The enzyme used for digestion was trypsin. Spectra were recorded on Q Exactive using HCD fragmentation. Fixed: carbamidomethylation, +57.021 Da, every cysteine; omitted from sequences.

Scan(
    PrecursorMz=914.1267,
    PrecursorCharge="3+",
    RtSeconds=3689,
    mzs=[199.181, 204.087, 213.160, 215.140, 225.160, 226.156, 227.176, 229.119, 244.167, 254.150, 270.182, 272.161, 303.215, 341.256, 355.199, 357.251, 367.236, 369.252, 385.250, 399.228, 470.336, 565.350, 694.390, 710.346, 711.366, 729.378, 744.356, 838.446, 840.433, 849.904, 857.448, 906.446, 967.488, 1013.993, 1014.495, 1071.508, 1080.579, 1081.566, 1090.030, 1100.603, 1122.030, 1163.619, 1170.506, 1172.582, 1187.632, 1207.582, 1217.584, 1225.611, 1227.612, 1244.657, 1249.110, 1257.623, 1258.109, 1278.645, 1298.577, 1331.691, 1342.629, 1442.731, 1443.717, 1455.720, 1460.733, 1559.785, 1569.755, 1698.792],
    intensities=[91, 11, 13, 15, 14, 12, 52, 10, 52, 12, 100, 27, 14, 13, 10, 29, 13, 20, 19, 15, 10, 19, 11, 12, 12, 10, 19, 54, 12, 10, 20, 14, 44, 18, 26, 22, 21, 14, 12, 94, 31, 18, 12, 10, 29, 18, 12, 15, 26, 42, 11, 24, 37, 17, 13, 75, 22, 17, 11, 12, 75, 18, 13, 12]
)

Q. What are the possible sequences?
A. {"ILTGLTDSQLENLDM[+15.9949]IEGSEYVRK": 0.99}

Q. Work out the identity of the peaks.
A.
y2: 303.215
y4: 565.350
y5: 694.390
y7: 838.446
y8: 967.488
y9: 1080.579
y10: 1227.612
y11: 1342.629
y12: 1455.720
y13: 1569.755
y14: 1698.792
y14++: 849.904
y15++: 906.446
y17++: 1013.993
y18++: 1071.508
y19++: 1122.030
y22++: 1257.623
b2: 227.176
b4: 385.250
y11-CH4SO: 1278.645
y19-CH4SO++: 1090.030
y22-CH4SO++: 1225.611
y22-NH3++: 1249.110
b4-H2O: 367.236
a2: 199.181
internal LTG-H2O: 254.150
internal LTG: 272.161
y17++ M+1: 1014.495
Looks chimeric with: GVLVESGSPEEFQLLPK/2 at m/z 914.99, with y2 244.167, b3 270.182, y3 357.251, b4 369.252, y4 470.336, b8 729.378, y9 1100.603, y10 1187.632, y11 1244.657, y12 1331.691, y13 1460.733